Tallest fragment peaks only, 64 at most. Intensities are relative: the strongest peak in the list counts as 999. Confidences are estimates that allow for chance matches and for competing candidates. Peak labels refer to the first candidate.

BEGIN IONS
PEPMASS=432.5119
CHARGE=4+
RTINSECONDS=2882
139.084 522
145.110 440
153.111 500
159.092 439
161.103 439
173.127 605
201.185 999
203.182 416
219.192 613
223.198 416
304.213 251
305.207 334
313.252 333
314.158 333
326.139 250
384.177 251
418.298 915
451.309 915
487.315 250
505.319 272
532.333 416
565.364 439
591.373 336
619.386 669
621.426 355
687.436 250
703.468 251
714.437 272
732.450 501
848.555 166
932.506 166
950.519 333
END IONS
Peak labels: b1 = 418.298, y1 = 451.309, b2 = 532.333, y2 = 565.364, a3 = 591.373, b4-H2O = 714.437, b4 = 732.450, b6-H2O = 932.506, b6 = 950.519
Peptide candidates:
1) [iTRAQ8plex]-LNSLMSLVNK[iTRAQ8plex]	almost certain
Molecular formula: C62[13C]14H135N19[15N]2O21S | Monoisotopic mass: 1726.0273 Da | Error: -5.1 ppm | Explained intensity: 31% | Cleavages seen: 6 of 9 | Protein: PCI domain-containing protein (PSMD12, A0ABI8A307) | Residues: 514-523

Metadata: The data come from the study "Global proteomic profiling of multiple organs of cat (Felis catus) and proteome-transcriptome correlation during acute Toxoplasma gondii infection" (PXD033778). The sample was obtained from Felis catus. Sample conditions: time: 7 days post-infection. Digestion of the proteins employed trypsin. Recorded on TripleTOF 5600.